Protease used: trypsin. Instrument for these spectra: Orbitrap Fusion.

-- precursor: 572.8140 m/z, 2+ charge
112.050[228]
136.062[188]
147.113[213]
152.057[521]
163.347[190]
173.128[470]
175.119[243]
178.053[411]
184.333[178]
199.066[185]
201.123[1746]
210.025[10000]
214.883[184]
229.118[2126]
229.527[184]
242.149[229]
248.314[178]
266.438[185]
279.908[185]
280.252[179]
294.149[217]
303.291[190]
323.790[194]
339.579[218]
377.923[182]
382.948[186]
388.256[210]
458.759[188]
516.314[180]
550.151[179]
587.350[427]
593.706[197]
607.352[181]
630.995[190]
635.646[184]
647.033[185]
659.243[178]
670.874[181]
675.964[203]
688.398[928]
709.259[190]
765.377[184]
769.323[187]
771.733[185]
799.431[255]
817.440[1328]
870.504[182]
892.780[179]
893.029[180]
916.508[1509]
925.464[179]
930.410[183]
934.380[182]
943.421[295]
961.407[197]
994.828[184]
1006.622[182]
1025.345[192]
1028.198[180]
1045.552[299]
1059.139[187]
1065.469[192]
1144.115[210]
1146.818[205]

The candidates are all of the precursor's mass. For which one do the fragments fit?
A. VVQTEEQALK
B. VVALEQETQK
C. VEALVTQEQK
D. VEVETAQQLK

Chosen: D (VEVETAQQLK). b and y ion matches: 2 for A, 2 for B, 5 for C and 10 for D.

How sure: 0.99
Matched peaks:
* 229.118 = b2
* 201.123 = a2
* 916.508 = y8
* 817.440 = y7
* 688.398 = y6
* 587.350 = y5
* 1045.552 = y9
* 799.431 = y7-H2O
* 147.113 = y1
* 388.256 = y3
* 458.759 = y8 2+
* 516.314 = y4